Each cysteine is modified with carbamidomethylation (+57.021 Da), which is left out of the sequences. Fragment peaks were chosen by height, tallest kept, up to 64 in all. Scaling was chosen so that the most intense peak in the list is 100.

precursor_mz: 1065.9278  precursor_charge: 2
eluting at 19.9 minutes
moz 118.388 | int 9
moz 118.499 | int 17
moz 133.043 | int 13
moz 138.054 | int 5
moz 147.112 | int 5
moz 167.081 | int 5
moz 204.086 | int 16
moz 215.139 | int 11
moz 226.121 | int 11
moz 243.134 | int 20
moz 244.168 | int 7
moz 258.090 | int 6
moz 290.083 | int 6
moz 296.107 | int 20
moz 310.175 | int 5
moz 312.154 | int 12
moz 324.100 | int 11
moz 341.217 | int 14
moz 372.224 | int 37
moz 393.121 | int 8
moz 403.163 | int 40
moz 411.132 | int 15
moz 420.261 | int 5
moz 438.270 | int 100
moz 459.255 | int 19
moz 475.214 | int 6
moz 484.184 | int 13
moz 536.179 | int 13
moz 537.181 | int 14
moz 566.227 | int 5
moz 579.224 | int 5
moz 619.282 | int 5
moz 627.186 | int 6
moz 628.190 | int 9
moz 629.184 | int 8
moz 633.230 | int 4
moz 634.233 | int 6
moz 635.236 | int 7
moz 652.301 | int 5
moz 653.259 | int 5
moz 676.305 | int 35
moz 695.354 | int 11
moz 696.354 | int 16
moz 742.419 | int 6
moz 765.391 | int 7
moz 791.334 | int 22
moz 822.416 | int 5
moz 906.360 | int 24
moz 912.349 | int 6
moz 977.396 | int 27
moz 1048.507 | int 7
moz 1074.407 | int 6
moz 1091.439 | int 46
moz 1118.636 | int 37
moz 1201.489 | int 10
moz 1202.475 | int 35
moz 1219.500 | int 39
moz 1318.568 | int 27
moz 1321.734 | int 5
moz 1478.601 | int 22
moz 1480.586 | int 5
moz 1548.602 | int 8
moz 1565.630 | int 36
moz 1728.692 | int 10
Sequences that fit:
1. LECYSCVQNADDGCSPQK (0.99)
Modifications: only the fixed ones; Chemical formula: C84H131N25O34S3; From protein: Ly6/PLAUR domain-containing protein 3 (LYPD3, F1MHK5); Position in protein: 33-50; Observed mass: 2129.841 Da; Residues whose order the peaks leave open: L1-E2, P16-Q17
Annotated peaks: immonium C(cam) at 133.043 | y1 at 147.112 | a2 at 215.139 | b2 at 243.134 | int. EC at 290.083 | int. CY-CO at 296.107 | int. CY at 324.100 | y3 at 372.224 | int. CYS-H2O at 393.121 | b3 at 403.163 | int. CYS at 411.132 | y4 at 459.255 | b4 at 566.227 | y5 at 619.282 | b5 at 653.259 | y6 at 676.305 | y7 at 791.334 | y8 at 906.360 | b7 at 912.349 | y9 at 977.396 | y10-NH3 at 1074.407 | y10 at 1091.439 | y11-H2O at 1201.489 | y11-NH3 at 1202.475 | y11 at 1219.500 | y12 at 1318.568 | y13 at 1478.601 | y14-NH3 at 1548.602 | y14 at 1565.630 | y15 at 1728.692

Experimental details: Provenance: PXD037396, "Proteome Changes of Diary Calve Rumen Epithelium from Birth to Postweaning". The sample was taken from Bos taurus. The sample: strain: Holstein; material: rumen epithelium. Digestion enzyme: trypsin. The instrument in this experiment was Q Exactive HF; ions were fragmented by HCD.